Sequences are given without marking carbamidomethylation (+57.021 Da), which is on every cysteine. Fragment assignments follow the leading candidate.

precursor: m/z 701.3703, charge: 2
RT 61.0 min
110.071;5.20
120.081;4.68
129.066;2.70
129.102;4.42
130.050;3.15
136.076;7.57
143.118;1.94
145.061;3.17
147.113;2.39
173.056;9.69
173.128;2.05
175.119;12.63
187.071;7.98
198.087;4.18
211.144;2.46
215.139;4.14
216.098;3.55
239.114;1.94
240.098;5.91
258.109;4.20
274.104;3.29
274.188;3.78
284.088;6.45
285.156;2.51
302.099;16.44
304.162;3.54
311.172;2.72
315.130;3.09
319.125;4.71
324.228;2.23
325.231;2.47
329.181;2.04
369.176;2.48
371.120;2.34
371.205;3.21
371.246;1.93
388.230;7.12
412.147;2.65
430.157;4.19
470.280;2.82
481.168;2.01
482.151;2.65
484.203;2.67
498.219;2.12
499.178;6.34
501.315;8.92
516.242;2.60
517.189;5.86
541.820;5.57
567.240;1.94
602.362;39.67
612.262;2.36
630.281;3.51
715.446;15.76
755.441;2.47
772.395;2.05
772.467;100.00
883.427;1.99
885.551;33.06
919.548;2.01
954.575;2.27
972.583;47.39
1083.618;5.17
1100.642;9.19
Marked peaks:
mz,ion
772.47,y7
972.58,y9
602.36,y5
885.55,y8
302.10,b3
715.45,y6
175.12,y1
173.06,b2
1100.64,y10
501.32,y4
187.07,int(GE)
388.23,y3
284.09,b3-H2O
499.18,b5-H2O
240.10,int(EQ-H2O)
517.19,b5
541.82,y10-H2O++
1083.62,y10-NH3
258.11,int(EQ)
430.16,b4
198.09,int(QS-H2O)
215.14,int(IT)
274.19,y2
216.10,int(QS)
274.10,a3
371.21,y3-NH3
145.06,a2
315.13,int(GEQ)
311.17,int(QSL-H2O)
412.15,b4-H2O
755.44,y7-NH3
612.26,b6-H2O
954.58,y9-H2O
329.18,int(QSL)
Peptide: DGEQSLGITLNVR, very strong, 99%
Mods: none; Mass error: +0.1 ppm; Protein match: 2-isopropylmalate synthase (leuA, A0A857DJ76); Location: 13-25; Neutral mass: 1400.726 Da; Order taken from the database: D1-G2

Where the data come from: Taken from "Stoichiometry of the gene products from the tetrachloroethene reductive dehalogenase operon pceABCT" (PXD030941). Sample organism: Dehalobacter restrictus. Digestion enzyme: trypsin. Recorded with HCD fragmentation (instrument: Orbitrap Exploris 480).